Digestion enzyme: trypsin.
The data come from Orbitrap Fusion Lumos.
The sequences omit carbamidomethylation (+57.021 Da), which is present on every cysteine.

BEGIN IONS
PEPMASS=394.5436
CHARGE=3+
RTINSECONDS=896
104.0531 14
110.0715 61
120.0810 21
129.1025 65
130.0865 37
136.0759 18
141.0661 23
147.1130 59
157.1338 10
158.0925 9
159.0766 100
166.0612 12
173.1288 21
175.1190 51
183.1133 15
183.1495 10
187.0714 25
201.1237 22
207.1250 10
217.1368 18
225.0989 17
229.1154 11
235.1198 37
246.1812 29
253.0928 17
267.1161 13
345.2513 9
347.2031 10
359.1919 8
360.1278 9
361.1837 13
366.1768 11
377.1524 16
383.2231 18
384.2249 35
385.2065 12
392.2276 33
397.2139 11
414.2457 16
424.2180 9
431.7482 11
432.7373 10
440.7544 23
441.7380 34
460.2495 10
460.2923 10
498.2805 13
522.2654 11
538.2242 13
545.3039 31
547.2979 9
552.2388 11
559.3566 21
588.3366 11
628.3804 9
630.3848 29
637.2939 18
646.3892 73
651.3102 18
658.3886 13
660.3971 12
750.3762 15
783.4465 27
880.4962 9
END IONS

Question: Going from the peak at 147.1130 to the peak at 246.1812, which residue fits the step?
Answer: A residue mass of 99.0684, that of valine (V), matches the observed gap of 99.0682.

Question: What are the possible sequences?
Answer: DALDHGEVVVK
Est. probability: 99%
Close rivals: nothing close

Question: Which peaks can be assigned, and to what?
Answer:
147.1130: y1+
246.1812: y2+
345.2513: y3+
173.1288: y3++
630.3848: y6+
384.2249: y7++
441.7380: y8++
498.2805: y9++
187.0714: b2+
552.2388: b5+
129.1025: y1-H2O+
130.0865: y1-NH3+
432.7373: y8-H2O++
159.0766: a2+
366.1768: internal LDH
385.2065: internal GEVV
110.0715: imm. H
Apparently also in the isolation window: LDAPHSVITAR (3+, m/z 393.89): y1+ 175.1190, y3+ 347.2031, y4+ 460.2923, y5+ 559.3566, y6+ 646.3892, y7+ 783.4465, y8+ 880.4962